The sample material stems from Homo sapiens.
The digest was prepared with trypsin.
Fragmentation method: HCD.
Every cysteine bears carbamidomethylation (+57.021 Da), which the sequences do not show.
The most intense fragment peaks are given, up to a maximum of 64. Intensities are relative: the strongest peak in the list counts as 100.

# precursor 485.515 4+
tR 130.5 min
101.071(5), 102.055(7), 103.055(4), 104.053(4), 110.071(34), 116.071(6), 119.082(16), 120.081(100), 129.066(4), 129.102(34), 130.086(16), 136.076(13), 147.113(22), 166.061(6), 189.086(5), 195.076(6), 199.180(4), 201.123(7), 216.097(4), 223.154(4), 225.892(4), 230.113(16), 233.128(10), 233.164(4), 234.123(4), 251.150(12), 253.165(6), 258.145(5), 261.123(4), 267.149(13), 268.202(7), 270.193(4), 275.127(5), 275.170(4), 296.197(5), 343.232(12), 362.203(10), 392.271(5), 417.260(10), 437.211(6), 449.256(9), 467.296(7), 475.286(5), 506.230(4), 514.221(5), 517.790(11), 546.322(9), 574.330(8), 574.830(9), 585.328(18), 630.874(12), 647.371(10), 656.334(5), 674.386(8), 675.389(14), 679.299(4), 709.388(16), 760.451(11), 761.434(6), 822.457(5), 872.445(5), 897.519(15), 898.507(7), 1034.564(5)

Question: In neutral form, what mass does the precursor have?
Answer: 1938.031 Da. Working: subtract the proton mass 1.00728 from the m/z, then multiply by 4.

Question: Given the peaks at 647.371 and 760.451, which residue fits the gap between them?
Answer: Gap 113.080: leucine or isoleucine (L/I), residue mass 113.084.

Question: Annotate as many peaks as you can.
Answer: 147.113 [y1+ +K], 275.170 [y2+ +Q], 362.203 [y3+ +S], 475.286 [y4+ +L], 546.322 [y5+ +A], 647.371 [y6+ +T], 760.451 [y7+ +L], 897.519 [y8+ +H], 449.256 [y8++], 1034.564 [y9+ +H], 517.790 [y9++], 574.330 [y10++ +I], 630.874 [y11++ +L], 761.434 [y13++ +NF], 230.113 [b2+ +TQ], 679.299 [b6+], 129.102 [y1-H2O+], 130.086 [y1-NH3+], 258.145 [y2-NH3+], 514.221 [b5-H2O+], 189.086 [internal-ST], 201.123 [internal-LS], 216.097 [internal-QS], 223.154 [internal-IH-CO], 251.150 [internal-IH], 275.127 [internal-HH], 101.071 [imm. Q], 110.071 [imm. H], 120.081 [imm. F], 574.830 [y10++ iso1]

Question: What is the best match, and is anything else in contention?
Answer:
1. TQSTNFLIHHLTALSQK	0.99

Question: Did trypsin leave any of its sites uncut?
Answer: No site was missed.

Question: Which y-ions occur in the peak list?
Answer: y1, y2, y3, y4, y5, y6, y7, y8, y9, y10, y11 and y13.